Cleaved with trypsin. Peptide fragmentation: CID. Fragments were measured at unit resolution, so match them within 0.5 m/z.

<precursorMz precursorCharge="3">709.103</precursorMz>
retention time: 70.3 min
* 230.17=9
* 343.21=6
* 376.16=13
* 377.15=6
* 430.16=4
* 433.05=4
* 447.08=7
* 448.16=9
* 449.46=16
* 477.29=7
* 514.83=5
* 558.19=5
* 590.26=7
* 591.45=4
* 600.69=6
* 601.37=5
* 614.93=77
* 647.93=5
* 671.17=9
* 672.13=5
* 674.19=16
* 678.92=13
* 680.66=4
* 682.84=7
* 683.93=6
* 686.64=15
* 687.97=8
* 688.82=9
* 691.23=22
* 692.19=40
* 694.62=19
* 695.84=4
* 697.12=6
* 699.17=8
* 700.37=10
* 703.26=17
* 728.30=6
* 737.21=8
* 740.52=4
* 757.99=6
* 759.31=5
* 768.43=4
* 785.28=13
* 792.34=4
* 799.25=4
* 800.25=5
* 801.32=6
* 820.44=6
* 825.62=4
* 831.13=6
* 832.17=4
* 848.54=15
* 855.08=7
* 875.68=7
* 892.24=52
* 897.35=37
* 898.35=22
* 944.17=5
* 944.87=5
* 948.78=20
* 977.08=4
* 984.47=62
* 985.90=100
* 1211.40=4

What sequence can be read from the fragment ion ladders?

Neutral precursor mass: 2124.287 Da, from m/z 709.103 at charge 3+.

For the y series, read from the C-terminus and start from water plus a proton (19.018):
y1 376.16: +357.14 = K(+229.16)
y2 477.29: +101.13 = T
y3 590.26: +112.97 = L/I
y4 703.26: +113.00 = L/I
y5 800.25: +96.99 = P
y6 897.35: +97.10 = P
Whole peptide (MH+) minus the last y ion: 1227.94 = a gap of unknown composition

Starting from a proton (1.007), the b series reads from the N-terminus:
b1 343.21: +342.20 = L/I with the terminal +229.16
b2 430.16: +86.95 = S
b ion 558.19: +128.03 = tentatively Q, or A + G, order unknown
b ion 671.17: +112.98 = L/I
b ion 831.13: +159.96 = C(+57.02)

Across the two ladders, b 831.13 to the complement of y 897.35: 397.82 = a gap of unknown composition

These singly charged ions give only part of the sequence: [TMT6plex]-LS<gap 128.03>LC[Carbamidomethyl]<gap 397.82>PPLLTK[TMT6plex]. Any L could be I.

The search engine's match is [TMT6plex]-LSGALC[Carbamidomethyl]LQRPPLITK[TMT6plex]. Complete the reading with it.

The gap of 128.03 is GA, calculated 128.059.
The gap of 397.82 is LQR, calculated 397.244.
Whole peptide: calculated 2124.286 Da, measured 2124.287.

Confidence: near certain
Assignments: b1 = 343.21; y1 = 376.16; b2 = 430.16; y6^2+ = 449.46; y2 = 477.29; b4 = 558.19; y3 = 590.26; b9^2+ = 614.93; y9^2+ = 647.93; b5 = 671.17; y4 = 703.26; b12^2+ = 768.43; y5 = 800.25; b6 = 831.13; b6 isotope = 832.17; y13^2+ = 848.54; y14^2+ = 892.24; y6 = 897.35; y6 isotope = 898.35